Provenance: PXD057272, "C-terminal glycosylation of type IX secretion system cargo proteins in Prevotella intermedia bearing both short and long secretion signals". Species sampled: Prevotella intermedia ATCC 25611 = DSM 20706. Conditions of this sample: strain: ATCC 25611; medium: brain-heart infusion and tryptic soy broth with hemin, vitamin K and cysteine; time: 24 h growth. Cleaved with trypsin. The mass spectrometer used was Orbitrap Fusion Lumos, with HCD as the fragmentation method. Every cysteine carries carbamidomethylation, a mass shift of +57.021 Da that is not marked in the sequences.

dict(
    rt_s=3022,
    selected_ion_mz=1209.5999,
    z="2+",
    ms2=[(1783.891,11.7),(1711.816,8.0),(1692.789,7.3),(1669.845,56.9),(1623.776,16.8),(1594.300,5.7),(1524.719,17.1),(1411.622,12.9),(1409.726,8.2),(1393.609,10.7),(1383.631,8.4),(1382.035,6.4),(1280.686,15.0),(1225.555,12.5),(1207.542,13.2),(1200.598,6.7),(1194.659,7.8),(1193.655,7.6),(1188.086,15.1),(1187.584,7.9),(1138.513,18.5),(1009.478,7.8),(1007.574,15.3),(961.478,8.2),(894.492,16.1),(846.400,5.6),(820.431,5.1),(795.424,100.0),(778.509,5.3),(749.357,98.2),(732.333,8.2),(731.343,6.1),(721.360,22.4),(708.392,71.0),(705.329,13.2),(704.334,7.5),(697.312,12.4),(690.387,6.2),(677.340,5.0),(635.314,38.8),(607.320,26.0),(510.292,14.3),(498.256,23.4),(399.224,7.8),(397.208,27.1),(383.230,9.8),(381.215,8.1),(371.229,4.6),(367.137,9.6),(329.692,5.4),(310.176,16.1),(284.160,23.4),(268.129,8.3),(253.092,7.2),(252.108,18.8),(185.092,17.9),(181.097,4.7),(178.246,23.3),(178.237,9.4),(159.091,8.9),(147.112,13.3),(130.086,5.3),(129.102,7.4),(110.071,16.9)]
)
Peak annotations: y1 +K (147.112) | y2 +Y (310.176) | y3 +S (397.208) | y4 +L (510.292) | y6 +PT (708.392) | y7 +S (795.424) | y8 +V (894.492) | y9 +L (1007.574) | y10 +W (1193.655) | y11 +S (1280.686) | y12 +E (1409.726) | y14 +PY (1669.845) | y15 +N (1783.891) | b2 +[+26.0157]-TG (185.092) | b3 +V (284.160) | b4 +V (383.230) | b5 +D (498.256) | b6 +H (635.314) | b7 +N (749.357) | b9 +PY (1009.478) | b10 +E (1138.513) | b11 +S (1225.555) | b12 +W (1411.622) | b13 +L (1524.719) | b14 +V (1623.776) | y1-18 (129.102) | y1-17 (130.086) | y6-18 (690.387) | b7-18 (731.343) | b7-17 (732.333) | b11-18 (1207.542) | b12-18 (1393.609) | b12-18(2+) (697.312) | b15-18 (1692.789) | a6 (607.320) | a7 (721.360) | a12 (1383.631) | p-18(2+) (1200.598) | internal HN (252.108) | internal DH (253.092) | internal DHN (367.137) | internal SPTL (399.224) | imm. H (110.071) | imm. W (159.091) | y10 iso1 (1194.659)
First choice: [+26.0157]-TGVVDHNPYESWLVSPTLSYK
ID confidence: moderate